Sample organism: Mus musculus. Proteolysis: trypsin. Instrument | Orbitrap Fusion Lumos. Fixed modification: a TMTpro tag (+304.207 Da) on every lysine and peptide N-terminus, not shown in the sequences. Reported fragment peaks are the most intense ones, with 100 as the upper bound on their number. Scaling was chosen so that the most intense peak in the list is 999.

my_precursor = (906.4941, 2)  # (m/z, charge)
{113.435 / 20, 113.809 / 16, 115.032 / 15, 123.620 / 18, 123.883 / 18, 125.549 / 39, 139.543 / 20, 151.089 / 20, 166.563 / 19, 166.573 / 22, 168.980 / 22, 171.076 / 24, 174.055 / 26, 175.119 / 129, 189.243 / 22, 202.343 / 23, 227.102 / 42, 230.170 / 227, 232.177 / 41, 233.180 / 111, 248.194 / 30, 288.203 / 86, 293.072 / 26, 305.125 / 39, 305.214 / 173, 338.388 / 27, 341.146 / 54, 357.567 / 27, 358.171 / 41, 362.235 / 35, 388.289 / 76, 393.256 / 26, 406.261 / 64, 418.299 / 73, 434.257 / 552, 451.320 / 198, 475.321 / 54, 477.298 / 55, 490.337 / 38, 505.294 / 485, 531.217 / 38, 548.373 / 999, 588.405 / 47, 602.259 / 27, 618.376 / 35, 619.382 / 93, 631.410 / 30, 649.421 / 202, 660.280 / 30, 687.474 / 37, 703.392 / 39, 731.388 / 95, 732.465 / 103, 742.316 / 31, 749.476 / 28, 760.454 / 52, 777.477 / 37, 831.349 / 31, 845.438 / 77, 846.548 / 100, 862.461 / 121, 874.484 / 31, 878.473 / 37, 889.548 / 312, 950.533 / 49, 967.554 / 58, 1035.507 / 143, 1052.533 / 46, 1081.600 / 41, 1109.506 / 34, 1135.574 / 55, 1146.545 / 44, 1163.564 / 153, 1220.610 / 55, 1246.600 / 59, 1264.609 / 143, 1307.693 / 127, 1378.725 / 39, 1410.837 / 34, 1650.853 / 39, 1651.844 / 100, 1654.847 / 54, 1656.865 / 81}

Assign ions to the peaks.
548.373: y2, 434.257: b1, 505.294: b2, 649.421: y3, 451.320: y1, 305.214: cleaved tag, 1163.564: b7, 1035.507: b6, 1264.609: b8, 1307.693: y8, 731.388: b4, 845.438: b5, 406.261: a1, 1246.600: b8-H2O, 967.554: y5, 477.298: a2, 1135.574: a7, 341.146: int PEN, 760.454: y4-NH3, 950.533: y5-NH3, 1146.545: b7-NH3, 227.102: int PE, 1081.600: y6, 305.125: int NW[Trp->Kynurenin], 703.392: a4, 1378.725: y9, 531.217: int PENW[Trp->Kynurenin], 777.477: y4, 631.410: y3-H2O

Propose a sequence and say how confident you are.
EAPENW[Trp->Kynurenin]QTPK (0.90)

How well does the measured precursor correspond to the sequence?
The calculated m/z comes out at 906.4928, for an error of +1.4 ppm.